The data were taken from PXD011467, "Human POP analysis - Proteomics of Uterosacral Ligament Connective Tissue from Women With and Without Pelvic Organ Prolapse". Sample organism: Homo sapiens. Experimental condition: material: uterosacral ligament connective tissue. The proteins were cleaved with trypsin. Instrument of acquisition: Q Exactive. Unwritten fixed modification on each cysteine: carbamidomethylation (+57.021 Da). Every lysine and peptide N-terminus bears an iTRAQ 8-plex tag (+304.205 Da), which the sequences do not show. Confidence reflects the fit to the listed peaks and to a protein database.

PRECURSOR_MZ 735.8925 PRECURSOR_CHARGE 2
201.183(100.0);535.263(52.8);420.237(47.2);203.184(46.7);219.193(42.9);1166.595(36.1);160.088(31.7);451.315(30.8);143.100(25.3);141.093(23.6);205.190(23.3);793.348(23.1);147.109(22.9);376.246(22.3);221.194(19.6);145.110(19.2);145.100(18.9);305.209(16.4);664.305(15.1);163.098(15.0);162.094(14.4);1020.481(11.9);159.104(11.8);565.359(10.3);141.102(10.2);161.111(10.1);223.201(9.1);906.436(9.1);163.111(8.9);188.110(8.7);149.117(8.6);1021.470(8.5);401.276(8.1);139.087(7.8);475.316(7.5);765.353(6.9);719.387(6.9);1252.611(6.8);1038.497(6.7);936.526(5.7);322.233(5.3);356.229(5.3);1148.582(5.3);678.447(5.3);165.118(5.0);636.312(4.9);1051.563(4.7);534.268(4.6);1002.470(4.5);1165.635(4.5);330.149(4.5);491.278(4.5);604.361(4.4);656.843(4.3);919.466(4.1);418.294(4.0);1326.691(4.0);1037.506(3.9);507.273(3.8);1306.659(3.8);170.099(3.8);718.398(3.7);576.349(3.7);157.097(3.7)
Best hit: N(+0.98)DEELNK (very strong, 99%)
PTMs: deamidation on N1
Elemental formula: C48[13C]14H103N15[15N]2O23
Mass error: -8.1 ppm
Bonds covered: 6 of 6
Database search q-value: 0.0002
Order not shown by the fragments: none
Marked peaks:
ion	m/z
cleaved tag	305.209
b1	420.237
y1	451.315
a2	507.273
b2	535.263
y2	565.359
a3	636.312
b3	664.305
y3	678.447
a4	765.353
b4	793.348
b5	906.436
y5	936.526
b6-H2O	1002.470
b6	1020.481
y6	1051.563